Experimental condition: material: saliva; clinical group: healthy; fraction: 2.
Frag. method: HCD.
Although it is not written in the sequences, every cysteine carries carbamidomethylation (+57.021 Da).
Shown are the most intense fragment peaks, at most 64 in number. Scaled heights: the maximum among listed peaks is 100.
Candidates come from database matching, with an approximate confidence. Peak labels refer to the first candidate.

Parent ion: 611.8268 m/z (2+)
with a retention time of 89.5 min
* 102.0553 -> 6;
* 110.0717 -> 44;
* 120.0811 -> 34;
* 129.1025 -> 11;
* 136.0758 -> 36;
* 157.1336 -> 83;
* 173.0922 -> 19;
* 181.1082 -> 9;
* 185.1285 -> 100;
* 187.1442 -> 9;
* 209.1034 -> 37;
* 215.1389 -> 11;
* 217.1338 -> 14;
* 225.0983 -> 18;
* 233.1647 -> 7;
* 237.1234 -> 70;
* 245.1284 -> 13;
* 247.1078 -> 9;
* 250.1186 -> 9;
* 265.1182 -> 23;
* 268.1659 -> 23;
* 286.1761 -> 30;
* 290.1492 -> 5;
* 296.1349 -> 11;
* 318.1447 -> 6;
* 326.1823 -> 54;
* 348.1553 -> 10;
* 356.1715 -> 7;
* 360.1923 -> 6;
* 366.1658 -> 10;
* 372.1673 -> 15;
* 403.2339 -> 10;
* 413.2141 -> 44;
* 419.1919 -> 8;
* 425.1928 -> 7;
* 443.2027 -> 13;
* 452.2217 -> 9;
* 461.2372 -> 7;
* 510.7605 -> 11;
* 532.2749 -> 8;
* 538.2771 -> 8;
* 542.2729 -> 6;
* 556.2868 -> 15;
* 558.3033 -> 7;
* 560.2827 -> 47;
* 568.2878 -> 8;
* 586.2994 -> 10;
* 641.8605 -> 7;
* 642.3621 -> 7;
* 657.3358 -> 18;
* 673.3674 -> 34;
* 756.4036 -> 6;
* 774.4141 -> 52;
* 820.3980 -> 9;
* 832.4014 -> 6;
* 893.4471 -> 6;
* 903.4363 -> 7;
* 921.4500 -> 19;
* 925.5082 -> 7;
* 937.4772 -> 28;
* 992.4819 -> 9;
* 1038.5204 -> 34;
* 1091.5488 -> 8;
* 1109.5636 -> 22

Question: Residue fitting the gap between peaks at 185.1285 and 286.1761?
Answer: The gap amounts to 101.0476; the matching residue is threonine (T) at residue mass 101.0477.

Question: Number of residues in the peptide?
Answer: The peptide has 11 residues.

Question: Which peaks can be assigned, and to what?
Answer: 326.1823 -> y3; 413.2141 -> y4; 560.2827 -> y5; 673.3674 -> y6; 774.4141 -> y7; 937.4772 -> y8; 1038.5204 -> y9; 1109.5636 -> y10; 185.1285 -> b2; 286.1761 -> b3; 542.2729 -> y5-H2O; 756.4036 -> y7-H2O; 510.7605 -> y9-H2O^2+; 1091.5488 -> y10-H2O; 268.1659 -> b3-H2O; 532.2749 -> b5-H2O; 157.1336 -> a2; 173.0922 -> internal-AT; 181.1082 -> internal-HA-CO; 187.1442 -> internal-TL-CO; 209.1034 -> internal-HA; 215.1389 -> internal-TL; 225.0983 -> internal-SH; 237.1234 -> internal-TY-CO; 247.1078 -> internal-TY-H2O; 265.1182 -> internal-TY; 296.1349 -> internal-SHA; 348.1553 -> internal-TYT-H2O; 366.1658 -> internal-TYT; 372.1673 -> internal-FSH; 443.2027 -> internal-FSHA; 110.0717 -> H immonium; 120.0811 -> F immonium; 136.0758 -> Y immonium

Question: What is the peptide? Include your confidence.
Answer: IATYTLFSHAV (secure, 99%)

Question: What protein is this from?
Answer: Cadherin-1 (CDH1, P12830), residues 225 to 235.

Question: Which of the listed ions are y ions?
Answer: y3, y4, y5, y6, y7, y8, y9 and y10.

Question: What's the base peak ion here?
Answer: That peak, m/z 185.1285, is b2: the first 2 residues (IA), charge 1+.